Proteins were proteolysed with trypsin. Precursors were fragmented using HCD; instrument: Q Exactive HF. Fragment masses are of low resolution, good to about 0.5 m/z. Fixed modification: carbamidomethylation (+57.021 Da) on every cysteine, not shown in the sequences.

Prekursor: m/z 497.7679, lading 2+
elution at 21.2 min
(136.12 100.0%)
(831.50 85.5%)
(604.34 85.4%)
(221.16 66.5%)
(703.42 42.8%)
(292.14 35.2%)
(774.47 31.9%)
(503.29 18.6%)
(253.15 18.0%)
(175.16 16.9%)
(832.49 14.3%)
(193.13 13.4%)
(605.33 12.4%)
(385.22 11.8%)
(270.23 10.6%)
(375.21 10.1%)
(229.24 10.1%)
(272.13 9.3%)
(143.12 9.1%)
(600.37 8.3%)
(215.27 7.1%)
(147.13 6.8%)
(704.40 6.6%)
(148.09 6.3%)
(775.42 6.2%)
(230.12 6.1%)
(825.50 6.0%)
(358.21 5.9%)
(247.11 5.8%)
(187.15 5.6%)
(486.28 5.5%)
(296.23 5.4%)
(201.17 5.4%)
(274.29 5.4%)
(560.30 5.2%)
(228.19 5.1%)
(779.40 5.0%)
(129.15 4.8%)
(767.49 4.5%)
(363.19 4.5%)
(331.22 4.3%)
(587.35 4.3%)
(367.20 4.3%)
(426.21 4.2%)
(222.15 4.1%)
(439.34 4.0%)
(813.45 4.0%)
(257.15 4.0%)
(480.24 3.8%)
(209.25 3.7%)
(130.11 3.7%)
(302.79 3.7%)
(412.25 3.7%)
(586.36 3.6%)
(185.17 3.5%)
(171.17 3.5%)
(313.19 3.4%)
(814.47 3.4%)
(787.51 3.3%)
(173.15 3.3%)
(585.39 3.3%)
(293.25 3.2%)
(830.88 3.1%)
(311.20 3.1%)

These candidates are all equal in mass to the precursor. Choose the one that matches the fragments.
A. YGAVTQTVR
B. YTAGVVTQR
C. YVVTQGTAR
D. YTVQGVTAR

A, peptide YGAVTQTVR. Matched b and y ions by option: 11 for A, 4 for B, 3 for C and 3 for D.

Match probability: 99%
Marked peaks: y(1) (175.16); y(2) (274.29); y(3) (375.21); y(4) (503.29); y(5) (604.34); y(6) (703.42); y(7) (774.47); y(8) (831.50); b(2) (221.16); b(3) (292.14); y(2)-NH3 (257.15); y(3)-NH3 (358.21); y(4)-NH3 (486.28); y(5)-H2O (586.36); y(5)-NH3 (587.35); y(8)-H2O (813.45); a(2) (193.13); a(4) (363.19); y(5) M+1 (605.33); y(7) M+1 (775.42); y(8) M+1 (832.49)